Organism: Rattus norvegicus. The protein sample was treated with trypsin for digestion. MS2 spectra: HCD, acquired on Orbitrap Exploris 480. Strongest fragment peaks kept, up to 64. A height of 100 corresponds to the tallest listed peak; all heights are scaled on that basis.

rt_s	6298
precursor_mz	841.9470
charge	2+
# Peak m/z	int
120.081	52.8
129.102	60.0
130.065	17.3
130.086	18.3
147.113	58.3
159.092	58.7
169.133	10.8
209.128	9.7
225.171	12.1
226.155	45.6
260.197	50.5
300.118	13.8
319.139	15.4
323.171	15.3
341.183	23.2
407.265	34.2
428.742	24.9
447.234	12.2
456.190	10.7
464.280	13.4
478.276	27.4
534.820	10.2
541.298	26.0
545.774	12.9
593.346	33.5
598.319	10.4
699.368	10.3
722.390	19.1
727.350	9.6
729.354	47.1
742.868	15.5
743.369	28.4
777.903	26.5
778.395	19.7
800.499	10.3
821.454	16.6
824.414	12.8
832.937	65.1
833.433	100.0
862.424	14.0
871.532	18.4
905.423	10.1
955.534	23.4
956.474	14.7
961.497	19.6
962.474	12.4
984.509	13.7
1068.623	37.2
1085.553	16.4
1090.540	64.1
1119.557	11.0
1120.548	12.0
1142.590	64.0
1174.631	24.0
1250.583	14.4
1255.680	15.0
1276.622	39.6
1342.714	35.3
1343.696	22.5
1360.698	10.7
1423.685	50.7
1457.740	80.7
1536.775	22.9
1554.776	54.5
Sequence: KPDSLGTYVEWFLK
ID confidence: 0.99
Molecular formula: C81H119N17O22 | Calculated monoisotopic mass: 1681.8716 Da | Precursor error: +4.7 ppm | Matched intensity: 71% | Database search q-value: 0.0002 | Precursor neutral mass: 1681.879 Da | Stretches of unproven order: none
Fragment ions: 120.081 = imm(F), 129.102 = y1-H2O, 130.086 = y1-NH3, 147.113 = y1, 159.092 = imm(W), 209.128 = b2-NH3, 226.155 = b2, 260.197 = y2, 300.118 = int PDS, 323.171 = b3-H2O, 341.183 = b3, 407.265 = y3, 541.298 = b5, 545.774 = b10^2+, 593.346 = y4, 598.319 = b6, 699.368 = b7, 722.390 = y5, 777.903 = y13^2+, 821.454 = y6, 832.937 = precursor-H2O^2+, 833.433 = precursor-NH3^2+, 862.424 = b8, 961.497 = b9, 984.509 = y7, 1085.553 = y8, 1090.540 = b10, 1142.590 = y9, 1255.680 = y10, 1276.622 = b11, 1342.714 = y11, 1423.685 = b12, 1457.740 = y12, 1536.775 = b13, 1554.776 = y13